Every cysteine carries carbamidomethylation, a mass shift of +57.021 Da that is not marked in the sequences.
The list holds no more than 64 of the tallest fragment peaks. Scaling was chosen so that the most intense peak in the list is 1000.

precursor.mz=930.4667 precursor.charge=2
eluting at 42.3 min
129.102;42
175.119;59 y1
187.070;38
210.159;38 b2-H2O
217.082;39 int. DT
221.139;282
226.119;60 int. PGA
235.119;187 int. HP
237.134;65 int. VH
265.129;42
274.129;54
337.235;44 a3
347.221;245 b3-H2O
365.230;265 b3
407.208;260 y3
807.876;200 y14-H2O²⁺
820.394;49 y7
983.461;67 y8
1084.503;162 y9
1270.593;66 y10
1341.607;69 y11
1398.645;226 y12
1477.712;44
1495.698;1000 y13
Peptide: KVHPGAWTYANIDTMR
P(correct): 99%
Formula: C83H126N24O23S
Explained intensity: 86%
Backbone bonds with an ion: 9 of 15
Source protein: Leucine--tRNA ligase (leuS, A0A1I7NSD5)
Position in protein: 95-110
Precursor neutral mass: 1858.919 Da

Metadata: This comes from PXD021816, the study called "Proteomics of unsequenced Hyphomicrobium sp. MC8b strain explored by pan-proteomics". The biological material was derived from Hyphomicrobium sp. MC8b. The sample: strain: MC8b; material: cells; medium: mineral minimal medium; time: exponential phase; genome: PRJEB40967. Digestion was done with trypsin. Recorded on Q Exactive HF.